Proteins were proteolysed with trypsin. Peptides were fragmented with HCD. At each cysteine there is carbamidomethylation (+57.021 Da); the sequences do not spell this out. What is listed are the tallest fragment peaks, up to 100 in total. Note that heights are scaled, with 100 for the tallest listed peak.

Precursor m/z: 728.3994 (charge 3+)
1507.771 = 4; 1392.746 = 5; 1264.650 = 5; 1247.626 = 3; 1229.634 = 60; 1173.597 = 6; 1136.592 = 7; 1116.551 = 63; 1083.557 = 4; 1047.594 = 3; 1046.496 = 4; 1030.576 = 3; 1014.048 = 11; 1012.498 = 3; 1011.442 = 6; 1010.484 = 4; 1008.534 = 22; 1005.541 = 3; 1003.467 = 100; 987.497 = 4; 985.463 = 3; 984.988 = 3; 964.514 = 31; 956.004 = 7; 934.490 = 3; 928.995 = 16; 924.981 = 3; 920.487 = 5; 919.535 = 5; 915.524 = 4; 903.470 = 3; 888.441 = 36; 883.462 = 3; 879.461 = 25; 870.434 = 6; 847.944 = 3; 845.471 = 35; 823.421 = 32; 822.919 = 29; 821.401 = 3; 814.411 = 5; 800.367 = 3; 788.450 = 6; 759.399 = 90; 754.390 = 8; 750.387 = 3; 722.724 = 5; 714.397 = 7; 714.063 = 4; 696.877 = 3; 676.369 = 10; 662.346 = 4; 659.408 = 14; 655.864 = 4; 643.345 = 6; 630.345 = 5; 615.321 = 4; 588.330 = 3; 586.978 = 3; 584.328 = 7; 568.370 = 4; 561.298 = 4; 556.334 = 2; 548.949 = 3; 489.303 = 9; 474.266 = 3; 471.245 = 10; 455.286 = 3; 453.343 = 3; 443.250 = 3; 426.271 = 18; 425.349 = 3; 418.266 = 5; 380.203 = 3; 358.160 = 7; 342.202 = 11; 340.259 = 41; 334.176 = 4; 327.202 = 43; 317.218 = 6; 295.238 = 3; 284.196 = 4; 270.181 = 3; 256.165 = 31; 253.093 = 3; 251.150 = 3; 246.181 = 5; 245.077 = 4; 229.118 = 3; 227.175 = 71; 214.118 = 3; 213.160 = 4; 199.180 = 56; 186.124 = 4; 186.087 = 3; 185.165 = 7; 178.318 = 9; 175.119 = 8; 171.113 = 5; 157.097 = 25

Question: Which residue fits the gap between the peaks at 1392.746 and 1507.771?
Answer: The gap comes to 115.025. The residue that fits is aspartate (D), residue mass 115.027.

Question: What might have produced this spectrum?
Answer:
* [Carbamyl]-IVAVLHDKQQYGEGIATAVK: 85%

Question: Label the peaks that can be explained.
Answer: 157.097 is b1, 246.181 is y2, 256.165 is b2, 270.181 is internal VAV, 284.196 is internal AVL, 317.218 is y3, 327.202 is b3, 418.266 is y4, 426.271 is b4, 489.303 is y5, 588.330 is b10++, 643.345 is y18+++, 659.408 is y7, 676.369 is y19+++, 696.877 is y13++, 722.724 is p-NH3+++, 754.390 is y14++, 788.450 is y8, 814.411 is y15-NH3++, 822.919 is y15++, 823.421 is y15++ isotope, 845.471 is y9, 847.944 is b15++, 879.461 is y16++, 883.462 is b16++, 919.535 is b8, 920.487 is y17-NH3++, 924.981 is b17-H2O++, 928.995 is y17++, 956.004 is y18-NH3++, 964.514 is y18++, 1005.541 is y19-NH3++, 1008.534 is y10, 1014.048 is y19++, 1030.576 is b9-NH3, 1047.594 is b9, 1136.592 is y11, 1247.626 is y12-NH3, 1264.650 is y12, 1392.746 is y13, 1507.771 is y14